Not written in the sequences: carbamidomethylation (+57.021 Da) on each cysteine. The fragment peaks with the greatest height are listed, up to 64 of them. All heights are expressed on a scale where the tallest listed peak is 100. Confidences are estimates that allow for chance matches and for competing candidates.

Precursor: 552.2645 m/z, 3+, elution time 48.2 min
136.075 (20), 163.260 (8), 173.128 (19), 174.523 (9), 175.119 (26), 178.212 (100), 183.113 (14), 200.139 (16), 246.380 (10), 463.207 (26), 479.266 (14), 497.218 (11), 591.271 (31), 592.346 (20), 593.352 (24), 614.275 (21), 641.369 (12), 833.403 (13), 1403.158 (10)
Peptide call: QVSISFCK[GG]QCQR [confident]
Monoisotopic mass: 1653.7715 Da
Precursor mass error: +0.1 ppm
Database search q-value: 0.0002
Source protein: 60S ribosomal export protein NMD3 (NMD3, Q96D46)
Location: 49-60
Species: Homo sapiens
Order not shown by the fragments: Q1-I4, S5-F6, C10-Q11
Identified fragments: y4 591.271, y3 463.207, y1 175.119, y8++ 614.275, a2 200.139, y5 833.403, y6++ 497.218

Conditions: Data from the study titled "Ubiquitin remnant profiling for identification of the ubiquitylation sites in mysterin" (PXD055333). The sample is from Homo sapiens. The sample: strain: HEK293T; material: cells; genotype: mysterin RING finger and ATPase mutant (H4014N/K2426A/K2775A) overexpression; extract: K-ε-GG ubiquitin remnant peptide enrichment. Enzyme: trypsin. Acquisition details: instrument Orbitrap Fusion Lumos, fragmentation HCD.